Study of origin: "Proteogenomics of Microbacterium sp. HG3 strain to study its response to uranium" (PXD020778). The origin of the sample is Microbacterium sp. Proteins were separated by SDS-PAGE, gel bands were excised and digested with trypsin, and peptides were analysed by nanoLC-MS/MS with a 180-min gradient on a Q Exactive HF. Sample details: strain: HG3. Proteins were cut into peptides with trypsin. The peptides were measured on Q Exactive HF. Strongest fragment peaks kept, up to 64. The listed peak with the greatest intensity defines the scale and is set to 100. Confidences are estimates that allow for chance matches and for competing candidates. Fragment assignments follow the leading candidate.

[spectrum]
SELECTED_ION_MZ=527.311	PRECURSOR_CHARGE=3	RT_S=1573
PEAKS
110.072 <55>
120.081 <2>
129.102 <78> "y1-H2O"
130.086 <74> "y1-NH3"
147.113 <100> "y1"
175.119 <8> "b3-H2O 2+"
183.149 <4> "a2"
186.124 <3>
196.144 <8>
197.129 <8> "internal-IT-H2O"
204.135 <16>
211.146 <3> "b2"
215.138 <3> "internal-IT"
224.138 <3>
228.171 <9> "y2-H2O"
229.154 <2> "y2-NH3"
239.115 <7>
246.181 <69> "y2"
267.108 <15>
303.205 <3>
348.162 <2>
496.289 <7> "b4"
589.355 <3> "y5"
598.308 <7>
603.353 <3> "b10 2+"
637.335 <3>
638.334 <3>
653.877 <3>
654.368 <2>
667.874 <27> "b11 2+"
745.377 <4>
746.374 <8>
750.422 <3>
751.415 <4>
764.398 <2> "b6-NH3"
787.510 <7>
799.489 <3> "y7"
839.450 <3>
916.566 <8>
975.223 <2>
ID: LPREERPITLEVK 99%
Modifications: none; Theoretical neutral mass: 1578.9093 Da; Protein match: Oligopeptide ABC transporter ATP-binding protein OppF (oppD, A0A4Y4B348); Measured neutral mass: 1578.911 Da